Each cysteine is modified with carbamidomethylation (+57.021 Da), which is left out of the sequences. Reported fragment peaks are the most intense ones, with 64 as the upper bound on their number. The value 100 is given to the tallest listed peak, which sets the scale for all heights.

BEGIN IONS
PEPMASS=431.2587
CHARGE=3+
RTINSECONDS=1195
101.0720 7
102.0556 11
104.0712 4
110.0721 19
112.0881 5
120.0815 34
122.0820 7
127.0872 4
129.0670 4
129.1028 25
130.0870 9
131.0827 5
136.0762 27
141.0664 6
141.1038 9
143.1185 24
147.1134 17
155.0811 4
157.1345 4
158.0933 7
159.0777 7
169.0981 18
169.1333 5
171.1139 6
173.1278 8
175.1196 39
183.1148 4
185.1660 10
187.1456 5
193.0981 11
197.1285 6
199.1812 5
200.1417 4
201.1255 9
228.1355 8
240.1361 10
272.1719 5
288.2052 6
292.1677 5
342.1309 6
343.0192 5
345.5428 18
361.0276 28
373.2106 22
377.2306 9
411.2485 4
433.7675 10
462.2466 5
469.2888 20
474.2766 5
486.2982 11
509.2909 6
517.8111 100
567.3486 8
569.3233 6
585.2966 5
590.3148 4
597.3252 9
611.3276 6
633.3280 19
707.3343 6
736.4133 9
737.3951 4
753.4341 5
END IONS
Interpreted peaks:
y1: 175.1196
y6: 753.4341
y6 2+: 377.2306
y7 2+: 433.7675
y8 2+: 469.2888
y9 2+: 517.8111
y9 3+: 345.5428
y10 2+: 567.3486
b2: 159.0777
y1-NH3: 158.0933
y6-NH3: 736.4133
y9-NH3 2+: 509.2909
b2-H2O: 141.0664
b3-H2O: 240.1361
a2: 131.0827
Imm-E: 102.0556
Imm-R-NH3: 112.0881
Best match: GTVPALPERPVR - 99%
Modified residues: none
Elemental formula: C57H98N18O16
Matched intensity: 38%
Bond coverage: 6 of 11
Protein: Calmodulin-regulated spectrin-associated protein 3 (CAMSAP3, Q9P1Y5)
Measured neutral mass: 1290.754 Da
Residues the ladder does not order: G1-T2, P7-V11

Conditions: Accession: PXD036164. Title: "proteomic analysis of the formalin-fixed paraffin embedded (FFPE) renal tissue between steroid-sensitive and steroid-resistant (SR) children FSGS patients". The origin of the sample is Homo sapiens. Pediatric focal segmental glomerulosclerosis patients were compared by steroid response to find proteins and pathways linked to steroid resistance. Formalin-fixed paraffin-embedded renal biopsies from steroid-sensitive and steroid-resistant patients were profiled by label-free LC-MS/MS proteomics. Recorded for this sample: material: kidney biopsy, formalin-fixed paraffin-embedded; clinical group: focal segmental glomerulosclerosis (children). Cleaved with trypsin. Instrument: Q Exactive HF (fragmentation by HCD).